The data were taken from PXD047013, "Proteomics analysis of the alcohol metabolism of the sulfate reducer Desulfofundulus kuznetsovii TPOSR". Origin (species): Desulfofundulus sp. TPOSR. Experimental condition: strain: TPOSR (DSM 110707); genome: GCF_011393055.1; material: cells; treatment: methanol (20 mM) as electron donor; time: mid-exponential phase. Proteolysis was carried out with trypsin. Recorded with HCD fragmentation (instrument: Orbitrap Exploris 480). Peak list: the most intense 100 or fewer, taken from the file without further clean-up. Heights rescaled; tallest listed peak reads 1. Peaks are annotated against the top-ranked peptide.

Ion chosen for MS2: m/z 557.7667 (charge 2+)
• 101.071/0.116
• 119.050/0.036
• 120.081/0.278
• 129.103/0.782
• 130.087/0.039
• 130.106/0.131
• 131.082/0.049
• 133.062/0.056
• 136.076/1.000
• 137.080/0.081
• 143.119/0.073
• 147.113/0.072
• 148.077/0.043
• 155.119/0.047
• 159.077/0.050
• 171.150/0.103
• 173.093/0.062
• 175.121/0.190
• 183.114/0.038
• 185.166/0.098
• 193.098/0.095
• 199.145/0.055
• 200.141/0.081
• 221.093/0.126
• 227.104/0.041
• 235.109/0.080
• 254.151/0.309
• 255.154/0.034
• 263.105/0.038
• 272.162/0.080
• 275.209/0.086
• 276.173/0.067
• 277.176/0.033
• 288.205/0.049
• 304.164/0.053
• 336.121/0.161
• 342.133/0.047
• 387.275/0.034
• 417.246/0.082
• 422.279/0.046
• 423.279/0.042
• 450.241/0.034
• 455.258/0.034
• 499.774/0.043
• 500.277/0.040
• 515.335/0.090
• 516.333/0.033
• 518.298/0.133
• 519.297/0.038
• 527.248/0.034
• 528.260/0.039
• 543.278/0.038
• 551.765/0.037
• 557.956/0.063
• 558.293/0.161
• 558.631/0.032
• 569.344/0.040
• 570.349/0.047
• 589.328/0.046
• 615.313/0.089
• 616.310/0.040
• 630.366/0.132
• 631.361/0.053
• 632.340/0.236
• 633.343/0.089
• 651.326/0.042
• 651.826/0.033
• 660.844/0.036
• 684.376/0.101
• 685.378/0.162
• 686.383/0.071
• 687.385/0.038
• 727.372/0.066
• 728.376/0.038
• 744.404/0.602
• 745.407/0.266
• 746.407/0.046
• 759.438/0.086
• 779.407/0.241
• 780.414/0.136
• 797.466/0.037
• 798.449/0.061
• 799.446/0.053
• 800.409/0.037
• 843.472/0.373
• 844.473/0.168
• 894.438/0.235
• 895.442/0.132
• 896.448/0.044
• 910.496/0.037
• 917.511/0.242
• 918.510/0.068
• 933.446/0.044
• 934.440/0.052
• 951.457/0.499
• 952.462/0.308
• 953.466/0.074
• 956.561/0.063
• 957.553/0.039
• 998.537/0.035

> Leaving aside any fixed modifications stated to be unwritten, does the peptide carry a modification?
Modifications to report: none.

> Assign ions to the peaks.
mz,ion
136.076,immonium Y
951.457,y8
952.462,y8 13C
120.081,immonium F
779.407,y6
632.340,y5
894.438,y7
175.121,y1
336.121,b3
780.414,y6 13C
518.298,y4
895.442,y7 13C
221.093,b2
193.098,a2
633.343,y5 13C
615.313,y5-NH3
417.246,y3
137.080,immonium Y 13C
953.466,y8 13C2
304.164,y2
934.440,y8-NH3
896.448,y7 13C2
933.446,y8-H2O

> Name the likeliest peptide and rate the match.
YGDFNTIER
Confidence in the match: 0.99
Looks chimeric with: GTLVNDQVLR, 2+, precursor 557.82. Ions: b2 159.077, b3 272.162, y2 288.205, y3 387.275, y4 515.335, y6 744.404, y7 843.472, y8 956.561